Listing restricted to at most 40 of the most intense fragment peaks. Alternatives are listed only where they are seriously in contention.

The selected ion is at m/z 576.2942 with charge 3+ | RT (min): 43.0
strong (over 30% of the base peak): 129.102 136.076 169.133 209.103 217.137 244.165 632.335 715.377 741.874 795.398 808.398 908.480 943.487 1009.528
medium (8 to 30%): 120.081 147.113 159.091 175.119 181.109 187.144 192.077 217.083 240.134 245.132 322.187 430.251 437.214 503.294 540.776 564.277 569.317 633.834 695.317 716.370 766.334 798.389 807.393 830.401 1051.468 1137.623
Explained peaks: 175.119 y1 +R, 503.294 y4 +NTI, 632.335 y5 +E, 795.398 y6 +Y, 908.480 y7 +L, 1009.528 y8 +T, 1137.623 y9 +K, 569.317 y9^2, 633.834 y10^2 +E, 741.874 y12^2 +TD, 807.393 y13^2 +M, 245.132 b2 +IM, 798.389 y13-H2O^2, 217.137 a2, 217.083 internal TD, 136.076 immonium Y
Candidate: IMTDEKTLYENTIR
ID confidence: 99%
Modified residues: none | Formula: C74H123N19O26S | Cleavages seen: 10 of 13 | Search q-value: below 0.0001 | Precursor neutral mass: 1725.861 Da | Order not shown by the fragments: T3-D4, N11-I13

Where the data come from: The biological material was derived from Maribacter sp. MAR_2009_72. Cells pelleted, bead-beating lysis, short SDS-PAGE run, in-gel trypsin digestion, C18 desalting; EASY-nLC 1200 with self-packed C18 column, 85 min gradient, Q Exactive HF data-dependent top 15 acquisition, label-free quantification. Recorded for this sample: strain: MAR_2009_72 (DSM 29384); material: cells; medium: HaHa_100V with 0.3 g/L casamino acids; treatment: galactose; dose: 2 g/L; time: harvest at OD600 0.25. Digestion: trypsin. Mass spectrometer: Q Exactive HF. Fragmentation method: HCD.